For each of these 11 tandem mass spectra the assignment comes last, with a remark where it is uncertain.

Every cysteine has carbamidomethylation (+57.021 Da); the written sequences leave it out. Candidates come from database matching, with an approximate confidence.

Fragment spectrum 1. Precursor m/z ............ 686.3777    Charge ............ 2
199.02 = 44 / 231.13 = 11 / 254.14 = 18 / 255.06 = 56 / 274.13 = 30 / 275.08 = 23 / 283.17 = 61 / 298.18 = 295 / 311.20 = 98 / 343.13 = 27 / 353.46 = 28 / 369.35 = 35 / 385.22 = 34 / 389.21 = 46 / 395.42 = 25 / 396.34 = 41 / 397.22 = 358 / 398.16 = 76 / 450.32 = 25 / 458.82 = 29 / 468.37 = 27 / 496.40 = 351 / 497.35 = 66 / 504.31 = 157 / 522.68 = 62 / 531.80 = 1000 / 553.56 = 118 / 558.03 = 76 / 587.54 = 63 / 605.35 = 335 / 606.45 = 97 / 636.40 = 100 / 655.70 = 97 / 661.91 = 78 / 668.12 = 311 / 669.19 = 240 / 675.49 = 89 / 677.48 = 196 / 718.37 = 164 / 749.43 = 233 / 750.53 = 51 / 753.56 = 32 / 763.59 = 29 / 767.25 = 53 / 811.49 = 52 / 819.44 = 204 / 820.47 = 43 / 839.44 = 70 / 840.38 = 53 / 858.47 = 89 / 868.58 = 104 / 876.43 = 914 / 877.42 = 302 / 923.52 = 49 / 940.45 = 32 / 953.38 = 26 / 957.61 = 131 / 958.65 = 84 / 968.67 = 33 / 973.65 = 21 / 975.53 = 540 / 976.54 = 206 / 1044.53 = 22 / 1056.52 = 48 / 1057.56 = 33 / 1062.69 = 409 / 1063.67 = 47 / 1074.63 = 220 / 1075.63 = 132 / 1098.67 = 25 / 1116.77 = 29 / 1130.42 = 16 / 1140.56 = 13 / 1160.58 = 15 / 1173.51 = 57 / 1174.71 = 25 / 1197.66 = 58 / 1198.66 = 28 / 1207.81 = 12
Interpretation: (+26)-TAVVVGTITDDVR (0.90)
PTMs: an acetaldehyde adduct on the N-terminus | Precursor mass error: +0.2 ppm | Bonds covered: 11 of 12 | Protein match: Large ribosomal subunit protein eL18 (RPL18, Q07020) | Observed mass: 1370.741 Da | Residues the ladder does not order: T1-A2
Peaks accounted for: [(199.02, "b2"), (274.13, "y2"), (298.18, "b3"), (369.35, "a4"), (389.21, "y3"), (397.22, "b4"), (398.16, "b4 M+1"), (468.37, "a5"), (496.40, "b5"), (497.35, "b5 M+1"), (504.31, "y4"), (605.35, "y5"), (606.45, "y5 M+1"), (636.40, "b7-H2O"), (677.48, "parent-H2O++"), (718.37, "y6"), (749.43, "b8-H2O"), (750.53, "b8-H2O M+1"), (819.44, "y7"), (820.47, "y7 M+1"), (858.47, "y8-H2O"), (868.58, "b9"), (876.43, "y8"), (877.42, "y8 M+1"), (957.61, "y9-H2O"), (958.65, "y9-H2O M+1"), (975.53, "y9"), (976.54, "y9 M+1"), (1056.52, "y10-H2O"), (1074.63, "y10"), (1075.63, "y10 M+1"), (1098.67, "b11"), (1197.66, "b12"), (1198.66, "b12 M+1")]

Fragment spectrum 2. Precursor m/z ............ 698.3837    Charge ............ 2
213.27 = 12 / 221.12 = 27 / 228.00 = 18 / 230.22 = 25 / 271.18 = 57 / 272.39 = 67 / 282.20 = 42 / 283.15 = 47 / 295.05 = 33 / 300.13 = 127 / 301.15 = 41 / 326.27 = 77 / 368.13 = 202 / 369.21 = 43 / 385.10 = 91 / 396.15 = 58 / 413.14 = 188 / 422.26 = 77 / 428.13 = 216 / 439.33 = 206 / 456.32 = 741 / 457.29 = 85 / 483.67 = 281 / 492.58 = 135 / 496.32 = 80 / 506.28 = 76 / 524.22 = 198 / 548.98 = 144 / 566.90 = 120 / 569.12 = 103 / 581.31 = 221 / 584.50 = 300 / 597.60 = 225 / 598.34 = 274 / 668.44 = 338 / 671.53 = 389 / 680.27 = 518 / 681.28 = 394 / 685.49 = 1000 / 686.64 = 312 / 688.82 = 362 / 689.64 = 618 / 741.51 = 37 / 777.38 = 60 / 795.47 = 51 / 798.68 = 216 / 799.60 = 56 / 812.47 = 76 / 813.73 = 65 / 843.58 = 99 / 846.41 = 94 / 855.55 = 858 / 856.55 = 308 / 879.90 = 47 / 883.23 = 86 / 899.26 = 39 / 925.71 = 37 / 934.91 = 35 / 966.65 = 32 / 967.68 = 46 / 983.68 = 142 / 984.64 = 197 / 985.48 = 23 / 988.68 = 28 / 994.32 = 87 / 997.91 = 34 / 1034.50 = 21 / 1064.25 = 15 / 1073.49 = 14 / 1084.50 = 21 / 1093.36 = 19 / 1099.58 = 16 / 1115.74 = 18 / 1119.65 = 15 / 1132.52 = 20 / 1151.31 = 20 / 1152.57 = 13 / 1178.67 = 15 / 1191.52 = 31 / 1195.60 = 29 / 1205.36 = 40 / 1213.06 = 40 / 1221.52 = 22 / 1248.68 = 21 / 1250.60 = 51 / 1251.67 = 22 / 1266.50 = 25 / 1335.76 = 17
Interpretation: (ac)-QELNTIASKPPR (0.60)
Observed mass: 1394.753 Da
Peaks accounted for: [(282.20, "b2-H2O"), (283.15, "b2-NH3"), (300.13, "b2"), (385.10, "y7++ or a3"), (396.15, "b3-NH3"), (413.14, "b3"), (492.58, "y9++"), (548.98, "y10++"), (584.50, "y5"), (689.64, "parent-H2O++"), (741.51, "b6"), (795.47, "b7-NH3"), (812.47, "b7"), (966.65, "y9-NH3"), (983.68, "y9")]

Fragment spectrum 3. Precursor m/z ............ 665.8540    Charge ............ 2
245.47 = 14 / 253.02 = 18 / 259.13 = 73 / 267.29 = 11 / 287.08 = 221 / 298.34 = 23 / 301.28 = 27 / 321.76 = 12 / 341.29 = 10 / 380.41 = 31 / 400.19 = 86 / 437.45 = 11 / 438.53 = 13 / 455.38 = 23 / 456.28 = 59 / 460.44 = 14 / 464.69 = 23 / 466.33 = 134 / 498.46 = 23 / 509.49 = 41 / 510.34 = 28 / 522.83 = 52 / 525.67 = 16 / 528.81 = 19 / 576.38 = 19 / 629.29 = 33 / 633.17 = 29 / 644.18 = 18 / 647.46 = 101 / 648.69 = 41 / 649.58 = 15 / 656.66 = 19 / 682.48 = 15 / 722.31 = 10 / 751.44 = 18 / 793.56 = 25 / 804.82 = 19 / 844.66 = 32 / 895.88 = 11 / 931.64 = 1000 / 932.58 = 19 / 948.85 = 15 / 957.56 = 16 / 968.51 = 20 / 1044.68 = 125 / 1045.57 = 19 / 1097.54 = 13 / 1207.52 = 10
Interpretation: (+26)-FLIPNASQAESK (0.35)
Observed mass: 1329.693 Da
Peaks accounted for: [(259.13, "a2"), (287.08, "b2"), (400.19, "b3"), (466.33, "y9++"), (522.83, "y10++"), (931.64, "y9"), (932.58, "y9 M+1"), (968.51, "b9"), (1044.68, "y10"), (1045.57, "y10 M+1")]

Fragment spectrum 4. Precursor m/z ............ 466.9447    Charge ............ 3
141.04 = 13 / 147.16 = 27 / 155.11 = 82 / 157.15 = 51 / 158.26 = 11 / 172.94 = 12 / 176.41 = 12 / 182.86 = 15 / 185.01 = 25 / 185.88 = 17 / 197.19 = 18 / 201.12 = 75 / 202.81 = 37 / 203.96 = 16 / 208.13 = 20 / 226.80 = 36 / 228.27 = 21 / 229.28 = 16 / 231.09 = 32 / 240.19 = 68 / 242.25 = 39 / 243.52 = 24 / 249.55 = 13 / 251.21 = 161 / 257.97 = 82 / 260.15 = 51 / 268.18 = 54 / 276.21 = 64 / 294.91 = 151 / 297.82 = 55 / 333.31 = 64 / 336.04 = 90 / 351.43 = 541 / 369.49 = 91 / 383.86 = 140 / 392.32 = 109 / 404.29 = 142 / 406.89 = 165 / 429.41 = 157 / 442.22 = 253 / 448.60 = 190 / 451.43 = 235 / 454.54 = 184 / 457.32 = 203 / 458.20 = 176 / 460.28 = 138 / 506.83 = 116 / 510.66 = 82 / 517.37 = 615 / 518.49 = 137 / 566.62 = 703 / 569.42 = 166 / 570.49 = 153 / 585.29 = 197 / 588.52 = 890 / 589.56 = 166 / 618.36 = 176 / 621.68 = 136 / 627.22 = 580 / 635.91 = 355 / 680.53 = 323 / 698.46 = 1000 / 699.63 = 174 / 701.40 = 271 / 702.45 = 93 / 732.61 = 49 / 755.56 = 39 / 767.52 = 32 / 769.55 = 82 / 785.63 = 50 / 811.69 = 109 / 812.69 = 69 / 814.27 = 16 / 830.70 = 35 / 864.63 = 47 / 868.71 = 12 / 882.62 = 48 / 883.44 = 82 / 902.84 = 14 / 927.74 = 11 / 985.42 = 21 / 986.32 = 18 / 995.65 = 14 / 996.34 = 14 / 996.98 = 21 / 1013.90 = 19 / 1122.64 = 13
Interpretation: (+26)-LKTEAEIALKEK (0.90)
PTMs: an acetaldehyde adduct on the N-terminus | Precursor mass error: -0.5 ppm | Bonds covered: 9 of 11 | Protein match: Plectin (PLEC, Q15149) | Observed mass: 1397.812 Da | Residues the ladder does not order: L1-K2, T3-E4
Peaks accounted for: [(147.16, "y1"), (202.81, "y3++"), (240.19, "a2"), (251.21, "b2-NH3"), (268.18, "b2"), (276.21, "y2"), (294.91, "y5++"), (351.43, "y6++"), (404.29, "y3"), (442.22, "b8++ or y8-H2O++"), (451.43, "y8++"), (506.83, "y9-H2O++"), (517.37, "y4"), (518.49, "y4 M+1"), (566.62, "y10++"), (569.42, "b5"), (588.52, "y5"), (589.56, "y5 M+1"), (627.22, "b11++"), (698.46, "b6"), (699.63, "b6 M+1"), (701.40, "y6"), (702.45, "y6 M+1"), (830.70, "y7"), (864.63, "b8-H2O"), (882.62, "b8"), (995.65, "b9")]

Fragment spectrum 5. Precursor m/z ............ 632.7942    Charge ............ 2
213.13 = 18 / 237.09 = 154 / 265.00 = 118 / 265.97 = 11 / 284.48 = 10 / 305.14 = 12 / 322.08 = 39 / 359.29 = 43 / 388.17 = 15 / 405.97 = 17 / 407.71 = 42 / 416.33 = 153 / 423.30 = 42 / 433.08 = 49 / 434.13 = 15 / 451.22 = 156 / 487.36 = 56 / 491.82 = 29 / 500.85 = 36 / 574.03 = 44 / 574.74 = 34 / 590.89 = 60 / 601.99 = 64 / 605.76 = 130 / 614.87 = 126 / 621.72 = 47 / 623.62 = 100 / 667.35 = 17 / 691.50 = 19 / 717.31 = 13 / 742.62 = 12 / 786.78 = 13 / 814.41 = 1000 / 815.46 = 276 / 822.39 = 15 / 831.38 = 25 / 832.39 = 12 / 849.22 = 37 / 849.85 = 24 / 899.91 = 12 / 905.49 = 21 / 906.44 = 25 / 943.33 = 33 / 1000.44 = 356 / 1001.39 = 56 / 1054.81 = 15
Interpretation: TYGEPE(me)SAGPSR (0.90)
PTMs: methylation on E6 | Precursor mass error: +0.6 ppm | Bonds covered: 6 of 11 | Protein match: Emerin (EMD, P50402) | Observed mass: 1263.574 Da | Residues the ladder does not order: T1-Y2, P5-S7, P10-R12
Peaks accounted for: [(237.09, "a2"), (265.00, "b2"), (322.08, "b3"), (359.29, "y3"), (407.71, "y8++"), (416.33, "y4"), (423.30, "a4"), (433.08, "b4-H2O"), (434.13, "b4-H2O M+1"), (451.22, "b4"), (487.36, "y5"), (491.82, "y10-H2O++"), (500.85, "y10++"), (623.62, "parent-H2O++"), (814.41, "y8"), (815.46, "y8 M+1"), (831.38, "b8-H2O"), (832.39, "b8-H2O M+1"), (849.22, "b8"), (906.44, "b9"), (943.33, "y9"), (1000.44, "y10"), (1001.39, "y10 M+1")]

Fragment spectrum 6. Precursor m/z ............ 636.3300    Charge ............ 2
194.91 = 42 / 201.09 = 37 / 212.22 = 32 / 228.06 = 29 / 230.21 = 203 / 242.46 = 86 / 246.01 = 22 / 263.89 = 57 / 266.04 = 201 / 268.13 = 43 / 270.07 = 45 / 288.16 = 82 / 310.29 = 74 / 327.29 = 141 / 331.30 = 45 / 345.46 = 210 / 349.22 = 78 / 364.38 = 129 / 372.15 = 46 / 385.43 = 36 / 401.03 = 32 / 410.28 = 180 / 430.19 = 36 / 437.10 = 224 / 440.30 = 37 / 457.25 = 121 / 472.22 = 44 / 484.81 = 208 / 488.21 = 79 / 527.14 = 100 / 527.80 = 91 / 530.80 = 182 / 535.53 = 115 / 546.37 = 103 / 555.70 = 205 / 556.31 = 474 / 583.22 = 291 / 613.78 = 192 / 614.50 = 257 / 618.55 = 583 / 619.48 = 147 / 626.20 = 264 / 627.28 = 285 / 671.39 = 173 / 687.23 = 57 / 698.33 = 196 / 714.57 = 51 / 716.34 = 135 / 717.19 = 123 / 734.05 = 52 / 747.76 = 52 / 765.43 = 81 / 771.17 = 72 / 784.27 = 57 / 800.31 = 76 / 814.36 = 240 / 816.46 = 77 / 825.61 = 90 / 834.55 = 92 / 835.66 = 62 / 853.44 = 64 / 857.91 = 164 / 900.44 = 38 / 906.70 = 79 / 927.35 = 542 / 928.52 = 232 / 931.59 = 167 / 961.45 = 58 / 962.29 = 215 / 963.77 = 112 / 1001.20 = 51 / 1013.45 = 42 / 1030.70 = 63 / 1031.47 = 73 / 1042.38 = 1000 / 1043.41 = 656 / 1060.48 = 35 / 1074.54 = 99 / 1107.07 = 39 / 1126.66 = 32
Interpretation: none found
Observed mass: 1270.645 Da

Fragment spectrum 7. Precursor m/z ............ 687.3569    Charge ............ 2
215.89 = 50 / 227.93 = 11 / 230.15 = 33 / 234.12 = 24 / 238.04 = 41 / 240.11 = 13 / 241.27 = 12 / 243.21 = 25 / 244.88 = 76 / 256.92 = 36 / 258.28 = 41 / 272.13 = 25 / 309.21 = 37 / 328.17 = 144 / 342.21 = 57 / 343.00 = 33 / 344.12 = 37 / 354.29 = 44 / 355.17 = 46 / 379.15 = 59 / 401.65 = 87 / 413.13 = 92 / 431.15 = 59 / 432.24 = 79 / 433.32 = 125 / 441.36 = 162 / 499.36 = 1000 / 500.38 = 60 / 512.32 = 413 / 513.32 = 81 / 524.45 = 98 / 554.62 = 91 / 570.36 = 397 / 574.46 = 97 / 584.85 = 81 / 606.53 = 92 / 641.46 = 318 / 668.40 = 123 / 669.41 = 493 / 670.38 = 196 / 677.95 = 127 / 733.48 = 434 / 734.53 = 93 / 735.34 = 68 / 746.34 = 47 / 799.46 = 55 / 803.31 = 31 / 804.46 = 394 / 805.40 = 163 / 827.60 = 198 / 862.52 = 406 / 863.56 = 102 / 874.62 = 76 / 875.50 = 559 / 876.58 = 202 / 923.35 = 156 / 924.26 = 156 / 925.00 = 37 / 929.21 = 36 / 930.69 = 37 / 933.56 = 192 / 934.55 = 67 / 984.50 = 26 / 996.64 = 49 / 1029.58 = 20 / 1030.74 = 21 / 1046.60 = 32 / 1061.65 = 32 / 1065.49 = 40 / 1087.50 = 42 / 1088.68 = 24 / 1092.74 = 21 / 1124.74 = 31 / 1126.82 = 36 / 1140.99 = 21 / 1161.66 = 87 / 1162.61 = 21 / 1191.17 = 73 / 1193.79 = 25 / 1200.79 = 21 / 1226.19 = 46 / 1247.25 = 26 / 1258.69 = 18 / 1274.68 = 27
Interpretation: (+26)-SVDLAEYAPNLR (0.90)
PTMs: an acetaldehyde adduct on the N-terminus | Precursor mass error: +0.4 ppm | Bonds covered: 7 of 11 | Observed mass: 1372.699 Da | Residues the ladder does not order: S1-V2, P9-R12
Peaks accounted for: [(328.17, "b3"), (441.36, "b4"), (499.36, "y4"), (500.38, "y4 M+1"), (512.32, "b5"), (513.32, "b5 M+1"), (570.36, "y5"), (641.46, "b6"), (733.48, "y6"), (734.53, "y6 M+1"), (804.46, "b7"), (805.40, "b7 M+1"), (862.52, "y7"), (863.56, "y7 M+1"), (875.50, "b8"), (876.58, "b8 M+1"), (933.56, "y8"), (934.55, "y8 M+1"), (1029.58, "y9-NH3"), (1046.60, "y9"), (1161.66, "y10"), (1162.61, "y10 M+1")]

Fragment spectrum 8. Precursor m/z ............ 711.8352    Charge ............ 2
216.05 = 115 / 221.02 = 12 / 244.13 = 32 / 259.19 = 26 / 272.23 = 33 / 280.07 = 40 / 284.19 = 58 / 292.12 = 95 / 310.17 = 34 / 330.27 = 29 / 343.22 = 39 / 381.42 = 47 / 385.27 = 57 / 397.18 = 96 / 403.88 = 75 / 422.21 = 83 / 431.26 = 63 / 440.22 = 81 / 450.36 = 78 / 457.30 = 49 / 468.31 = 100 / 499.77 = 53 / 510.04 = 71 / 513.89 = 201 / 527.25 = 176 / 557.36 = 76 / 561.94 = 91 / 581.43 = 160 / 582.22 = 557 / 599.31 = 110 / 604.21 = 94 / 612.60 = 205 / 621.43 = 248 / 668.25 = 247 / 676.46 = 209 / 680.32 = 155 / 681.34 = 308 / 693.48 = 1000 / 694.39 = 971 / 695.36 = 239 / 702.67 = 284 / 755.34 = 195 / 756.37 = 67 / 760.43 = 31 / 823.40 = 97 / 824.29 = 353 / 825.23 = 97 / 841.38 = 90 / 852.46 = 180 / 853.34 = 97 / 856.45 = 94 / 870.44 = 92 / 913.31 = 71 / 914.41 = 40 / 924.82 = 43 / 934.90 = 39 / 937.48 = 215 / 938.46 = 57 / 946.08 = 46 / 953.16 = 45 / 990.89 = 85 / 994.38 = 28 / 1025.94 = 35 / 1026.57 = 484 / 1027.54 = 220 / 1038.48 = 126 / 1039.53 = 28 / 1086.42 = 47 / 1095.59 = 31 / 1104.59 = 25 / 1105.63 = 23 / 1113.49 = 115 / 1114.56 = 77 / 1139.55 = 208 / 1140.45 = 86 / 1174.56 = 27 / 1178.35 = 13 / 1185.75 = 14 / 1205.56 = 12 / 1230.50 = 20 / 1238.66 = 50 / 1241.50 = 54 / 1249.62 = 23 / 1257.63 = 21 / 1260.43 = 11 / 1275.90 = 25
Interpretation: no peptide assigned
Observed mass: 1421.656 Da

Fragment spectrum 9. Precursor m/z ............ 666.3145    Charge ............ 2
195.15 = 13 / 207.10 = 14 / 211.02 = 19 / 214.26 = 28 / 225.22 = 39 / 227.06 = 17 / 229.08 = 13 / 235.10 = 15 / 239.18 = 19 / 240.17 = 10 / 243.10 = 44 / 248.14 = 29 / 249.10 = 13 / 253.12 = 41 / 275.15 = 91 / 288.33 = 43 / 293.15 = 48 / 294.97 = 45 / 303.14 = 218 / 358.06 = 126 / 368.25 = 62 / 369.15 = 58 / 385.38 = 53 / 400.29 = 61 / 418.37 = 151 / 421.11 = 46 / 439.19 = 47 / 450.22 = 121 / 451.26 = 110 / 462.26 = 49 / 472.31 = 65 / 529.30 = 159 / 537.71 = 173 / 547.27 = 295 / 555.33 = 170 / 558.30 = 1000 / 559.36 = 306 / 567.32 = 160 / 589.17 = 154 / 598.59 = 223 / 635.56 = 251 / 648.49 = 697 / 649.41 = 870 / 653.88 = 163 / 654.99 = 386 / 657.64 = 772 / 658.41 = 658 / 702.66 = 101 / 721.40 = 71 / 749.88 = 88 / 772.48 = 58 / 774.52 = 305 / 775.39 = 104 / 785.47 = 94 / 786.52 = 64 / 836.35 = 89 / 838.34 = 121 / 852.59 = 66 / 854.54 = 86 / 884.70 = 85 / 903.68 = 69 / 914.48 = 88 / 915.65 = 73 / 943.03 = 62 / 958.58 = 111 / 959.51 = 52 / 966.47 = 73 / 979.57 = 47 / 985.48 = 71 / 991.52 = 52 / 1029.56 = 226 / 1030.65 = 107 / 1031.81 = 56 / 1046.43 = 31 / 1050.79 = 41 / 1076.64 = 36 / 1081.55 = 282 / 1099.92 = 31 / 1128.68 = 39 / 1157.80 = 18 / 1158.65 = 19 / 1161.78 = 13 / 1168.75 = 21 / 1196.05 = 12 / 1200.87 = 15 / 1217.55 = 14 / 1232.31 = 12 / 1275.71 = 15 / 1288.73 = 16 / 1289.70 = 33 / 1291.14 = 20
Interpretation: (+26)-EFDELNPSAQR (0.80)
Observed mass: 1330.614 Da
Peaks accounted for: [(275.15, "a2"), (303.14, "y2 or b2"), (400.29, "b3-H2O"), (418.37, "b3"), (529.30, "b4-H2O"), (547.27, "b4"), (558.30, "y5"), (559.36, "y5 M+1"), (589.17, "y10++"), (657.64, "parent-H2O++"), (774.52, "b6"), (775.39, "b6 M+1"), (785.47, "y7"), (854.54, "b7-NH3"), (914.48, "y8"), (958.58, "b8"), (959.51, "b8 M+1"), (1029.56, "y9 or b9")]

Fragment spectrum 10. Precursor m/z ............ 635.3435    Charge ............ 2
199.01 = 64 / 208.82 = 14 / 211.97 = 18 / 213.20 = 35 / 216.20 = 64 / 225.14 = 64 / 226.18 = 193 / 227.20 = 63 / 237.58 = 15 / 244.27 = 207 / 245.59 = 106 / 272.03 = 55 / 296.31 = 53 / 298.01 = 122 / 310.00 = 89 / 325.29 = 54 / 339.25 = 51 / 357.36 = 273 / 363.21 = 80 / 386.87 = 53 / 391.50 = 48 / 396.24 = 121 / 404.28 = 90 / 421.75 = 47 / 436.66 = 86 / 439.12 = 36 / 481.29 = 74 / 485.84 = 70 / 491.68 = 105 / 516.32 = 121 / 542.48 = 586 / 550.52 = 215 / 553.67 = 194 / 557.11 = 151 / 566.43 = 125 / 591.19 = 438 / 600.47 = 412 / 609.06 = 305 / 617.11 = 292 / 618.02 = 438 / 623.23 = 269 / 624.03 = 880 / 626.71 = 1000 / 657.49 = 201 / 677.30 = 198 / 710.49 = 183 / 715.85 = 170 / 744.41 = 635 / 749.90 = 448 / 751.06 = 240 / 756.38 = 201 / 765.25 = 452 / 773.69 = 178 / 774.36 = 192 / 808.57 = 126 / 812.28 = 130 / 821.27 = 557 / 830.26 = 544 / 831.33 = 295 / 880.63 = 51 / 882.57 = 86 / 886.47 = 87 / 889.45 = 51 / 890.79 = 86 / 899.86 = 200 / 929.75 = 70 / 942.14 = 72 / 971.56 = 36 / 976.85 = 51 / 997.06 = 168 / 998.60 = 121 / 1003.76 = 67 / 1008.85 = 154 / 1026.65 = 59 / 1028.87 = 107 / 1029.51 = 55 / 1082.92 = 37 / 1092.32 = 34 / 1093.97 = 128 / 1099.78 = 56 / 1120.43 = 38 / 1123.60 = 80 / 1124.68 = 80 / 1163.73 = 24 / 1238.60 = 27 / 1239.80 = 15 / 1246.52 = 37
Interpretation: none found
Observed mass: 1268.672 Da

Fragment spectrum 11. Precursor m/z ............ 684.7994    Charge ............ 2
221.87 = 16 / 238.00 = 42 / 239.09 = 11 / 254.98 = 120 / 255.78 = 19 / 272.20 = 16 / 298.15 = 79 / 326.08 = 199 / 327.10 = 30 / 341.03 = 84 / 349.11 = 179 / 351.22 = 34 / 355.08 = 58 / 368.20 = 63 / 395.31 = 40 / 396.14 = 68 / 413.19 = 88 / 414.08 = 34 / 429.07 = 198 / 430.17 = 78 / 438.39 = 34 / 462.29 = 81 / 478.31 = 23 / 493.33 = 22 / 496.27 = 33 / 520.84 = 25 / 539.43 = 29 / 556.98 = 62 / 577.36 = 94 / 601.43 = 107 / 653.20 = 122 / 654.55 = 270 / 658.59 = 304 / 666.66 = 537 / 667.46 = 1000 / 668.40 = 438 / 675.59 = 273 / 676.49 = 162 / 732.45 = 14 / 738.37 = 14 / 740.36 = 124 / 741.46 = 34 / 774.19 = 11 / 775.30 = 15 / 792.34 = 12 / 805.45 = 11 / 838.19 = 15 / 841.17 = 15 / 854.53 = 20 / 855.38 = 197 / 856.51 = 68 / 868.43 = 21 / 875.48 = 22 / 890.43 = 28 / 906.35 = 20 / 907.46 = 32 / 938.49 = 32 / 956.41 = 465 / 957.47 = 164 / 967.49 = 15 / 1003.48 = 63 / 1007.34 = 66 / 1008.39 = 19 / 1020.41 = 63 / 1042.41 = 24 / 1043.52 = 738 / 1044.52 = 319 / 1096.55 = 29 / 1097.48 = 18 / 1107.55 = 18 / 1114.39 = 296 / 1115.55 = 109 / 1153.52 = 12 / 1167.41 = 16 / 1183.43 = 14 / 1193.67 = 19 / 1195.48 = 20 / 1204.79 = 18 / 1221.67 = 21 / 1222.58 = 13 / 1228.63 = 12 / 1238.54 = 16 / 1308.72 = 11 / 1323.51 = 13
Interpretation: (+26)-NNASTDYDLSDK (0.70)
Observed mass: 1367.584 Da
Peaks accounted for: [(238.00, "b2-NH3"), (254.98, "b2"), (298.15, "a3"), (326.08, "b3"), (349.11, "y3"), (395.31, "b4-H2O"), (396.14, "b4-NH3"), (413.19, "b4"), (414.08, "b4 M+1"), (462.29, "y4"), (496.27, "b5-H2O"), (577.36, "y5"), (675.59, "parent-H2O++"), (740.36, "y6"), (741.46, "y6 M+1"), (855.38, "y7"), (856.51, "y7 M+1"), (890.43, "b8-NH3"), (907.46, "b8"), (938.49, "y8-H2O"), (956.41, "y8"), (957.47, "y8 M+1"), (1003.48, "b9-NH3"), (1020.41, "b9"), (1043.52, "y9"), (1044.52, "y9 M+1"), (1096.55, "y10-H2O"), (1114.39, "y10"), (1115.55, "y10 M+1")]

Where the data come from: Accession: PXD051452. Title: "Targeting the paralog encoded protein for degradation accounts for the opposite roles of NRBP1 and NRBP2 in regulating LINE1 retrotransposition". Sampled organism(s): Homo sapiens. Proteins were proteolysed with trypsin. Low-resolution MS/MS; allow 0.5 m/z on fragment masses.